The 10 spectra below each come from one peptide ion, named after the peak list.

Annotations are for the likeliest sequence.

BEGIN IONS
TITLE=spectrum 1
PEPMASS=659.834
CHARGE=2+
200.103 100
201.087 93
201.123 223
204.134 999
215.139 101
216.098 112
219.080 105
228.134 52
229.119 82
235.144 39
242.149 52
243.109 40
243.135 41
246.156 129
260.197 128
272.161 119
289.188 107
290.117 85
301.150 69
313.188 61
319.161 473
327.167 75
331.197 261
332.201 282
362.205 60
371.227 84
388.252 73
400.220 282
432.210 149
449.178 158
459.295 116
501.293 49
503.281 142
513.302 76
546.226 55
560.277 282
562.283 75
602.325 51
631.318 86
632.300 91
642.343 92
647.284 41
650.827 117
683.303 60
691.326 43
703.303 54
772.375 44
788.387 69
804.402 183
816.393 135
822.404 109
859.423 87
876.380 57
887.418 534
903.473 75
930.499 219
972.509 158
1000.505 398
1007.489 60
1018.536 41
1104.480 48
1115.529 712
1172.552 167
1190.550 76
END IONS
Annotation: 204.134 [y2 +GK]; 319.161 [y3 +D]; 503.281 [y5 +AI]; 501.293 [y9 2+]; 602.325 [y11 2+ +SD]; 703.303 [b6]; 816.393 [b7 +L]; 887.418 [b8 +A]; 1000.505 [b9 +I]; 1115.529 [b10 +D]; 1172.552 [b11 +G]; 301.150 [y3-H2O]; 788.387 [a7]; 859.423 [a8]; 972.509 [a9]; 650.827 [precursor-H2O 2+]; 201.123 [int(ID-CO)]; 215.139 [int(TL)]; 229.119 [int(ID)]
ID: DSDRQTLAIDGK - near certain
Calculated monoisotopic mass: 1317.6525 Da
Source protein: DNA-directed RNA polymerase subunit beta' (rpoC2, B1XHW1)
Location: 898-909

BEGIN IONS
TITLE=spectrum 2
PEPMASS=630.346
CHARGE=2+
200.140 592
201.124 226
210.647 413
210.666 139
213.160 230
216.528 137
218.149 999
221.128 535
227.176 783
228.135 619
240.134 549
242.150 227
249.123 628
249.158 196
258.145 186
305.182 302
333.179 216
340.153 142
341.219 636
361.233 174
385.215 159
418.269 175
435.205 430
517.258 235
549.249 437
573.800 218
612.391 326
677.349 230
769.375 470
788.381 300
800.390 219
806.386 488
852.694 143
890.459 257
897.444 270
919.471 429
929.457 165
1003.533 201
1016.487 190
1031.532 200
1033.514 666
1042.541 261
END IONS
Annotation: 218.149 [y2 +AK]; 333.179 [y3 +D]; 549.249 [y5 +TD]; 677.349 [y6 +K]; 806.386 [y7 +E]; 919.471 [y8 +I]; 1033.514 [y9 +N]; 517.258 [y9 2+]; 573.800 [y10 2+ +L]; 227.176 [b2 +IL]; 341.219 [b3 +N]; 1042.541 [b9]; 200.140 [y2-H2O]; 201.124 [y2-NH3]; 788.381 [y7-H2O]; 1016.487 [y9-NH3]; 228.135 [int(LN)]; 240.134 [int(EK-H2O)]; 258.145 [int(EK)]
ID: ILNIEKTDDAK - near certain
Calculated monoisotopic mass: 1258.6769 Da
Source protein: DNA gyrase subunit B (gyrB, A0A2P7EF02)
Location: 462-472

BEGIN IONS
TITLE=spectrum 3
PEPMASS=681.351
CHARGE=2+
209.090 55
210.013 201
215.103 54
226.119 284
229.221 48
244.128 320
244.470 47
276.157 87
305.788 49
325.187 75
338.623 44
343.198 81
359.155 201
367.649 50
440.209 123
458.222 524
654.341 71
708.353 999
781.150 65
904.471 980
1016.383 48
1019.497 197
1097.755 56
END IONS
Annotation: 276.157 [y2 +EK]; 708.353 [y6]; 904.471 [y8 +PV]; 1019.497 [y9 +D]; 215.103 [b2 +VD]; 343.198 [b3 +K]; 458.222 [b4 +D]; 654.341 [b6 +PV]; 325.187 [b3-H2O]; 440.209 [b4-H2O]; 244.128 [int(DK)]; 359.155 [int(DKD)]
ID: VDKDPVPTSFEK - very likely
Calculated monoisotopic mass: 1360.6874 Da
Source protein: Photosystem I P700 chlorophyll a apoprotein A1 (psaA, P17154)
Location: 5-16

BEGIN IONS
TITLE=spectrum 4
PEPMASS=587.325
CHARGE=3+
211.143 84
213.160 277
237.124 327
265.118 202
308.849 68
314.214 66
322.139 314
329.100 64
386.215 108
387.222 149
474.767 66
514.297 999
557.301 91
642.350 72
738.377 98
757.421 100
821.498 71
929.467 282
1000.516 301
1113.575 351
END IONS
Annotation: 514.297 [y4]; 757.421 [y6 +KD]; 929.467 [y8 +GD]; 1000.516 [y9 +A]; 557.301 [y10 2+ +L]; 642.350 [y12 2+ +GI]; 213.160 [b2 +LV]; 211.143 [int(PI)]; 237.124 [int(TY-CO)]; 265.118 [int(TY)]; 322.139 [int(TYG)]
ID: LVTYGILAGDKDPIER - very likely
Calculated monoisotopic mass: 1758.9516 Da
Source protein: Allophycocyanin subunit alpha-B (apcD, O68966)
Location: 91-106

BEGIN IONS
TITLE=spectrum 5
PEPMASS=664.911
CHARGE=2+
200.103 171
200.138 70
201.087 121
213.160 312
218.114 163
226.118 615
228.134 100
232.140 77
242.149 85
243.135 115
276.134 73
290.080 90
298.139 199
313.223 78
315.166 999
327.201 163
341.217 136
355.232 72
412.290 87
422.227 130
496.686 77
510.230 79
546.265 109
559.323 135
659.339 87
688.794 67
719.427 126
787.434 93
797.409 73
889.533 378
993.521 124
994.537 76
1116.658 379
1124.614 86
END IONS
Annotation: 422.227 [y4]; 719.427 [y7 +AII]; 889.533 [y9 +GI]; 1116.658 [y12 +GGI]; 213.160 [b2 +VL]; 327.201 [b4 +GG]; 228.134 [int(LGG)]; 242.149 [int(GIA)]; 341.217 [int(LGGI)]; 355.232 [int(IGIA)]
ID: VLGGIGIAIISTSK - very likely
Calculated monoisotopic mass: 1327.8075 Da
Source protein: Small ribosomal subunit protein uS8 (rpsH, B1XJS6)
Location: 98-111

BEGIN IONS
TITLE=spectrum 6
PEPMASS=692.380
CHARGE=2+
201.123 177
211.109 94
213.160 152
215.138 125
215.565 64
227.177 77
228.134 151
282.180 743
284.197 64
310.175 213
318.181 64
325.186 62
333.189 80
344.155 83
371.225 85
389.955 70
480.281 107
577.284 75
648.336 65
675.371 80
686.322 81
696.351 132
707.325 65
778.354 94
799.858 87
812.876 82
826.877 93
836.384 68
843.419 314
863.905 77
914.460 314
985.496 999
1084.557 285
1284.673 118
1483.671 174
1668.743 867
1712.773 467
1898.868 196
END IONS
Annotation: 310.175 [y2 +YK]; 480.281 [y4 +GI]; 696.351 [y6 +SE]; 843.419 [y7 +F]; 914.460 [y8 +A]; 985.496 [y9 +A]; 1084.557 [y10 +V]; 1284.673 [y12 +SL]; 282.180 [b3-H2O]; 201.123 [int(SL)]; 213.160 [int(LV)]; 284.197 [int(LVA)]; 371.225 [int(SLVA)]
ID: VSLVAAFSEGIYK - near certain
Calculated monoisotopic mass: 1382.7446 Da
Source protein: Alanine--tRNA ligase (alaS, B1XP68)
Location: 811-823

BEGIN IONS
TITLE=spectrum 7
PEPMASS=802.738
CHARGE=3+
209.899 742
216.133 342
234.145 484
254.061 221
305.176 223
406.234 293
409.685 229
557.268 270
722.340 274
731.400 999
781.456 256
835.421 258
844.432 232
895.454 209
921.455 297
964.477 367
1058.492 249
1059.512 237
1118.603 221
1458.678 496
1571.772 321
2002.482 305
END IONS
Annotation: 234.145 [y2 +SK]; 305.176 [y3 +A]; 406.234 [y4 +T]; 921.455 [y8]; 1058.492 [y9 +H]; 1458.678 [y13]; 1571.772 [y14 +I]; 722.340 [b6]; 835.421 [b7 +I]; 1118.603 [b10 +IGL]; 216.133 [y2-H2O]
ID: KTEYEAIIGLETHC(+57.02)QLNTASK - very likely
Calculated monoisotopic mass: 2405.1897 Da
Source protein: Aspartyl/glutamyl-tRNA(Asn/Gln) amidotransferase subunit B (gatB, B1XKN8)
Location: 8-28

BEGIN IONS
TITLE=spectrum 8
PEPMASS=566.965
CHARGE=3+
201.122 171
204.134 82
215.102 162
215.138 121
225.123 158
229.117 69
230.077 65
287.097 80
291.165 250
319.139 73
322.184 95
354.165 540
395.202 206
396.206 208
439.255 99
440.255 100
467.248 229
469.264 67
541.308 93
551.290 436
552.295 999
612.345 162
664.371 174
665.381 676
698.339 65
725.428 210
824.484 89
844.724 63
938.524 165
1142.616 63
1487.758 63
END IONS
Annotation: 204.134 [y2 +GK]; 291.165 [y3 +S]; 541.308 [y5 +HI]; 612.345 [y6 +A]; 725.428 [y7 +L]; 215.102 [b2 +VD]; 287.097 [int(DNG)]; 319.139 [int(NGF)]; 322.184 [int(LAH)]; 395.202 [int(HISG)]
ID: VDLDNGFNVLAHISGK - near certain
Calculated monoisotopic mass: 1697.8737 Da
Source protein: Translation initiation factor IF-1 (infA, A0ABT6EXH8)
Location: 24-39

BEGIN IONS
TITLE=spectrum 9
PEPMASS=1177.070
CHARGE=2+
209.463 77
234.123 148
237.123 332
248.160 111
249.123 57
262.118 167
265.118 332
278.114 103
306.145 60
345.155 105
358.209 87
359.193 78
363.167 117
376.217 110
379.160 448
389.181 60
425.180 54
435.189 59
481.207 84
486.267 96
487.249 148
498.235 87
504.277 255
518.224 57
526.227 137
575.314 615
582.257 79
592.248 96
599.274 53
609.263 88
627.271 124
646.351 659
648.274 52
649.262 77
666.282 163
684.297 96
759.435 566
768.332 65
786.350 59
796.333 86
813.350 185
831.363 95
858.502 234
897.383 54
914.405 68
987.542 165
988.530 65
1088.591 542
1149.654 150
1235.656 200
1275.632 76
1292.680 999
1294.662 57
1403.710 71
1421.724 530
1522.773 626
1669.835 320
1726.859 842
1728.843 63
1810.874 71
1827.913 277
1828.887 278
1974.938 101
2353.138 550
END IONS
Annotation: 248.160 [y2 +TK]; 376.217 [y3 +Q]; 504.277 [y4 +Q]; 575.314 [y5 +A]; 646.351 [y6 +A]; 759.435 [y7 +L]; 858.502 [y8 +V]; 987.542 [y9 +E]; 1088.591 [y10 +T]; 1235.656 [y11 +F]; 1292.680 [y12 +G]; 1421.724 [y13 +E]; 1522.773 [y14 +T]; 1669.835 [y15 +F]; 1726.859 [y16 +G]; 1827.913 [y17 +T]; 265.118 [b2 +TY]; 379.160 [b3 +N]; 526.227 [b4 +F]; 627.271 [b5 +T]; 684.297 [b6 +G]; 831.363 [b7 +F]; 358.209 [y3-H2O]; 359.193 [y3-NH3]; 486.267 [y4-H2O]; 487.249 [y4-NH3]; 1403.710 [y13-H2O]; 1810.874 [y17-NH3]; 609.263 [b5-H2O]; 666.282 [b6-H2O]; 813.350 [b7-H2O]; 914.405 [b8-H2O]; 237.123 [a2]; 498.235 [a4]; 2353.138 [precursor]; 234.123 [int(NF-CO)]; 249.123 [int(FT)]; 262.118 [int(NF)]; 278.114 [int(YN)]; 306.145 [int(FTG)]; 345.155 [int(NFT-H2O)]; 363.167 [int(NFT)]; 425.180 [int(YNF)]; 435.189 [int(GFTE)]
ID: TYNFTGFTEGFTEVLAAQQTK - near certain
Calculated monoisotopic mass: 2352.1274 Da
Source protein: Glucose-1-phosphate adenylyltransferase (glgC, B1XLF1)
Location: 71-91

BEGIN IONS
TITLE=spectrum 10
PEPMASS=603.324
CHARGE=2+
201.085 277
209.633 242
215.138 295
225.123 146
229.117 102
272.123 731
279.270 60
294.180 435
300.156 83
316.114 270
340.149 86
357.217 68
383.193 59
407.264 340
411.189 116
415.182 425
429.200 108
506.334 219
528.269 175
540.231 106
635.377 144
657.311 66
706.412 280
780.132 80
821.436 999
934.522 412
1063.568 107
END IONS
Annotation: 294.180 [y2 +FK]; 407.264 [y3 +I]; 506.334 [y4 +V]; 635.377 [y5 +E]; 706.412 [y6 +A]; 821.436 [y7 +D]; 934.522 [y8 +I]; 1063.568 [y9 +E]; 272.123 [b3 +AAE]; 201.085 [int(AE)]; 229.117 [int(ID)]; 300.156 [int(IDA)]; 316.114 [int(DAE)]; 415.182 [int(DAEV)]; 429.200 [int(AEID)]
ID: AAEIDAEVIFK - near certain
Calculated monoisotopic mass: 1204.6340 Da
Source protein: Uridylate kinase (pyrH, A0ABT6F276)
Location: 149-159

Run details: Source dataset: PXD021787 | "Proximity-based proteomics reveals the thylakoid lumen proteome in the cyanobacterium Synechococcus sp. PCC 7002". Species listed for the study: Synechococcus sp. and Picosynechococcus sp. PCC 7002. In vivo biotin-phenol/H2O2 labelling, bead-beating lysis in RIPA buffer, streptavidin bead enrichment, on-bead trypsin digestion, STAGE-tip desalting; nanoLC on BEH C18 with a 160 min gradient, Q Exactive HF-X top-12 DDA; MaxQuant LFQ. Enzyme used for proteolysis: trypsin. Mass spectrometer used: Q Exactive HF-X. The software merged each recognised isotope cluster into one peak at charge 1.